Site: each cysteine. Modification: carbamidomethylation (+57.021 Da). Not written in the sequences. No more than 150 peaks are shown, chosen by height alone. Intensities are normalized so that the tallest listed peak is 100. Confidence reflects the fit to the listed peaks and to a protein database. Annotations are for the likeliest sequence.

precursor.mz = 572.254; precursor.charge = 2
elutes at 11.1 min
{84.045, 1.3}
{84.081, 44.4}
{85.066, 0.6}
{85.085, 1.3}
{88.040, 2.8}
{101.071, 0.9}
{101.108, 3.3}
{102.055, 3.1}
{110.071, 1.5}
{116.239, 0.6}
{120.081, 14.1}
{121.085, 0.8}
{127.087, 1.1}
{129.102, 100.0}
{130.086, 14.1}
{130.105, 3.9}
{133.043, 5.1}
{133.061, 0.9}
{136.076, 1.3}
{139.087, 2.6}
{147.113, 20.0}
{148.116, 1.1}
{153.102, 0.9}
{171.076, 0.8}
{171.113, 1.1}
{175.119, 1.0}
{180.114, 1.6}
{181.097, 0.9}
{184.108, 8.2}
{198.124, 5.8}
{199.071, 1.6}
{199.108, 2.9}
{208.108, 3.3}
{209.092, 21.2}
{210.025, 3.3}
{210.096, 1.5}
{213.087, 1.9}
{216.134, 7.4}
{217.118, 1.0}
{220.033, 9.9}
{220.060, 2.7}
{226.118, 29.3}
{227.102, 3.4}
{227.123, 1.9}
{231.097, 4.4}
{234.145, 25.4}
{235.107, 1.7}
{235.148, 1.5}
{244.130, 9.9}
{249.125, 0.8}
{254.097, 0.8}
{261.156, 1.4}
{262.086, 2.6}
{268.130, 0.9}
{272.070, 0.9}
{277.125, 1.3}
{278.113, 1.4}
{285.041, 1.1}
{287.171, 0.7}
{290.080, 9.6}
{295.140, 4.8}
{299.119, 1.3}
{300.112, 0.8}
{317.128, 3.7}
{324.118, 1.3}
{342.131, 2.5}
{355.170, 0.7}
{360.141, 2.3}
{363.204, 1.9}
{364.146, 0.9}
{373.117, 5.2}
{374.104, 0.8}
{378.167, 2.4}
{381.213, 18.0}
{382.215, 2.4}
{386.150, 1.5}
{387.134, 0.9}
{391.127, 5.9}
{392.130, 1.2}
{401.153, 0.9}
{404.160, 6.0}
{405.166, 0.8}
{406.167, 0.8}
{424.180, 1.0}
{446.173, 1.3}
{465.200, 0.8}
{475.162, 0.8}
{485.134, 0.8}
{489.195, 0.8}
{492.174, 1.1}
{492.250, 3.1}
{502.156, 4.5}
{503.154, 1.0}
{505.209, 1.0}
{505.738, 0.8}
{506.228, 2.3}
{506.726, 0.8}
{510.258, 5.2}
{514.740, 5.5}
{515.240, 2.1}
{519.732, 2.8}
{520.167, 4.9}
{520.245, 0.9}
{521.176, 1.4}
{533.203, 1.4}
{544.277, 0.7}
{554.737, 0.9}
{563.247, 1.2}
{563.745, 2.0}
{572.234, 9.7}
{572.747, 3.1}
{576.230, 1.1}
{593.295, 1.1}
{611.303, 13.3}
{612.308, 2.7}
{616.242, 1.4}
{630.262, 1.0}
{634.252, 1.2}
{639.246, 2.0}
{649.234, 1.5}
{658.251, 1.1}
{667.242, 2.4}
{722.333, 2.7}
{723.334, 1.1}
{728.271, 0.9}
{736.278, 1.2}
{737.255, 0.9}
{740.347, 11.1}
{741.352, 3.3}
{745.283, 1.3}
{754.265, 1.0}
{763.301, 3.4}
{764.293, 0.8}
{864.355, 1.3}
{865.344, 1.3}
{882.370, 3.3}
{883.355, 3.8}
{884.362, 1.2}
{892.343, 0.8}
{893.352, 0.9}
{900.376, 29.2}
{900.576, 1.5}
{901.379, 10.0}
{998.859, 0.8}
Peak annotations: 129.102 [y1-H2O], 84.081 [immonium K-NH3], 226.118 [b2-H2O], 900.376 [y7], 234.145 [y2], 147.113 [y1], 381.213 [y3], 120.081 [immonium F], 130.086 [y1-NH3], 611.303 [y5], 740.347 [y6], 901.379 [y7+i], 244.130 [b2], 290.080 [int CE], 216.134 [a2], 404.160 [b3], 391.127 [int CET], 514.740 [y8(2+)], 510.258 [y4], 373.117 [int CET-H2O], 133.043 [immonium C(cam)], 520.167 [int CETE], 231.097 [int ET], 130.105 [y1-H2O+i], 883.355 [y7-NH3], 227.102 [b2-NH3], 882.370 [y7-H2O], 101.108 [immonium K], 741.352 [y6+i], 102.055 [immonium E], 492.250 [y4-H2O], 88.040 [a1], 612.308 [y5+i], 722.333 [y6-H2O], 262.086 [int CE-CO], 342.131 [int ETE-H2O], 378.167 [int TEF], 382.215 [y3+i], 360.141 [int ETE], 506.228 [y8-NH3(2+)], 515.240 [y8(2+)+i], 563.745 [prec-NH3(2+)], 363.204 [y3-H2O], 213.087 [int ET-H2O], 227.123 [b2-H2O+i], 235.107 [int FS], 235.148 [y2+i], 386.150 [b3-H2O], 521.176 [int CETE+i], 533.203 [b4], 616.242 [b5-H2O], 85.085 [immonium K-NH3+i], 745.283 [b6-H2O], 84.045 [immonium E-H2O], 634.252 [b5], 392.130 [int CET+i], 563.247 [prec-H2O(2+)], 884.362 [y7-NH3+i], 593.295 [y5-H2O], 148.116 [y1+i], 723.334 [y6-H2O+i], 217.118 [y2-NH3], 505.209 [a4], 387.134 [b3-NH3], 272.070 [int CE-H2O], 505.738 [y8-H2O(2+)], 405.166 [b3+i], 506.726 [y8-NH3(2+)+i], 465.200 [int TEFS], 121.085 [immonium F+i]
Top hit: DKCETEFSK
Confidence: very strong, 99%
Mods: only the fixed ones | Elemental formula: C47H74N12O19S | Calculated mass: 1142.4914 Da | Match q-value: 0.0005 | Protein: Rhoptry-associated protein 2 (PF3D7_0501600, Q8I484) | Species: Plasmodium falciparum | Precursor neutral mass: 1142.493 Da

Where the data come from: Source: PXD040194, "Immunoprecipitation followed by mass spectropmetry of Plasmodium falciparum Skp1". Organism: Plasmodium falciparum 3D7. Proteolytic enzyme: trypsin. Data were collected with HCD fragmentation on Q Exactive HF.